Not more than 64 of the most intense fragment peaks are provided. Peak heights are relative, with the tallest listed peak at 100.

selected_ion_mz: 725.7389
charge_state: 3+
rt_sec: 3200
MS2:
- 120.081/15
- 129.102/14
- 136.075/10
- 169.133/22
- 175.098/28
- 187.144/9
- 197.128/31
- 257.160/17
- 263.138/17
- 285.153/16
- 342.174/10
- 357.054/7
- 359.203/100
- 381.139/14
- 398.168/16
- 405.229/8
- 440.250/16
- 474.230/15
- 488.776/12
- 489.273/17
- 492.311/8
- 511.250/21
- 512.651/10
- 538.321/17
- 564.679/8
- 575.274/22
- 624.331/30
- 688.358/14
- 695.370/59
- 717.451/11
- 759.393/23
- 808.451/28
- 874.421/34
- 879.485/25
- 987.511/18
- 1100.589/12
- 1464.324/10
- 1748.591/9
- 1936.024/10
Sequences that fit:
1. [Carbamidomethyl]-NPEILAIAPVLLDALTDPSR [70%]
Ion assignments: y3 at 359.203, y4 at 474.230, y5 at 575.274, y6 at 688.358, y7 at 759.393, y8 at 874.421, y9 at 987.511, y10 at 1100.589, b3 at 398.168, b4 at 511.250, b5 at 624.331, b6 at 695.370, b7 at 808.451, b8 at 879.485, y3-NH3 at 342.174, b3-NH3 at 381.139, int PV-CO at 169.133, int PV at 197.128, int PVLLD at 538.321

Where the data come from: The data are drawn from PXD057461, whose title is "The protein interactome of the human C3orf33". Sample origin: Homo sapiens. Sample conditions: strain: U2OS; material: cells; genotype: stable expression of 3xFlag-tagged C3orf33; treatment: anti-Flag affinity purification; medium: DMEM high glucose with 10% FBS; extract: anti-Flag bead eluate (3xFlag peptide competition). Peptides were generated by digestion with trypsin. Measurements were performed with Q Exactive as the instrument.